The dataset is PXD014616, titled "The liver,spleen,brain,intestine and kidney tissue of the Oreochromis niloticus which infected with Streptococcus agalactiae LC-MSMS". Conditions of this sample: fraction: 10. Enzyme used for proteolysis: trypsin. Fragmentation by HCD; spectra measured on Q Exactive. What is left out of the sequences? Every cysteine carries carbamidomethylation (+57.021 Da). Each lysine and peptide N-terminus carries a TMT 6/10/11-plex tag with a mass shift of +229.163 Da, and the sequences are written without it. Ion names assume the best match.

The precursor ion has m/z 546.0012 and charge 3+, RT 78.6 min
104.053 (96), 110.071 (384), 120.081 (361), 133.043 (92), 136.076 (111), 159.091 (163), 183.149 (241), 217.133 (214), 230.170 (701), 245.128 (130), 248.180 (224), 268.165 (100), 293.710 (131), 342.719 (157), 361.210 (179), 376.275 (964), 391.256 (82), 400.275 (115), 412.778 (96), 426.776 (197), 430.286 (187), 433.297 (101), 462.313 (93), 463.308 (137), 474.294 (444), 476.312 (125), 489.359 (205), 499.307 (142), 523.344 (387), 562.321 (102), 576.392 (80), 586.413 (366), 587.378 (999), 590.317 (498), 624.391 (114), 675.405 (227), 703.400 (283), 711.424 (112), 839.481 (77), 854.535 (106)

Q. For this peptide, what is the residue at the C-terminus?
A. K, that is, lysine.

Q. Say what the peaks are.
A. 376.275 (y1+ +K), 523.344 (y2+ +F), 624.391 (y3+ +T), 711.424 (y4+ +S), 839.481 (y6+ +GA), 361.210 (b1+ +M), 474.294 (b2+ +I), 587.378 (b3+ +L), 854.535 (b6+ +PIG), 268.165 (PIG internal), 104.053 (imm(M)), 120.081 (imm(F)), 230.170 (tag ion)

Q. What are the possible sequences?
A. MILPIGASTFK (0.99)

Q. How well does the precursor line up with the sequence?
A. The m/z should be 546.0018 in theory, so the error is -1.1 ppm.

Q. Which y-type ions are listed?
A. y1, y2, y3, y4 and y6.

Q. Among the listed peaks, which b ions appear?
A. b1, b2, b3 and b6.